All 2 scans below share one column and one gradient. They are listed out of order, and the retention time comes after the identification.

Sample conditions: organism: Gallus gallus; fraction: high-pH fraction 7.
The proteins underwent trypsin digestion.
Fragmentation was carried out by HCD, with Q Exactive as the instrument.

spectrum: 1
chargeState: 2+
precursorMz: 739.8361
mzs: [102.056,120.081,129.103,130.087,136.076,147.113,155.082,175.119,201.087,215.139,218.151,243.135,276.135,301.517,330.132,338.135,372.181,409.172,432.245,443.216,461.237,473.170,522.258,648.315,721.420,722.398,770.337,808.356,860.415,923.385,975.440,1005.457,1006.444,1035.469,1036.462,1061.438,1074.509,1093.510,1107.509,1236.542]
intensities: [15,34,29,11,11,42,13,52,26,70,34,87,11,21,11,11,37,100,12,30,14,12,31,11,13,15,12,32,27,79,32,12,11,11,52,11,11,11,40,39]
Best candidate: LEEAIDDC(cam)TN(deam)AVK
Probability: 0.90
Peak identities:
immonium E 102.056
y1-H2O 129.103
y1-NH3 130.087
y1 147.113
internal-EA 201.087
a2 215.139
b2 243.135
internal-EEA 330.132
b3 372.181
y4 432.245
b4 443.216
y7 808.356
y8 923.385
y9 1036.462
y10 1107.509
y11 1236.542
RT: 71.6 min

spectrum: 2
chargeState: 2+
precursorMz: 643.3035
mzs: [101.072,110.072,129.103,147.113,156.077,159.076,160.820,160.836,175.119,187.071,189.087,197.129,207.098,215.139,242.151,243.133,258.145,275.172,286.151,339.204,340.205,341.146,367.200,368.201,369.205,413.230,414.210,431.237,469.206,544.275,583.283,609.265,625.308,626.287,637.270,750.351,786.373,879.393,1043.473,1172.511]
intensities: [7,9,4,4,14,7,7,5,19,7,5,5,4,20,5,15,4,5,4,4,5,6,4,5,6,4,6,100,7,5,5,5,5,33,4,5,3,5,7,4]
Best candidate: IEEQNQHISTS
Probability: 0.99
Peak identities:
immonium Q 101.072
immonium H 110.072
y2-H2O 189.087
y2 207.098
a2 215.139
b2 243.133
y5 544.275
y7 786.373
b7 879.393
y9 1043.473
y10 1172.511
RT: 35.8 min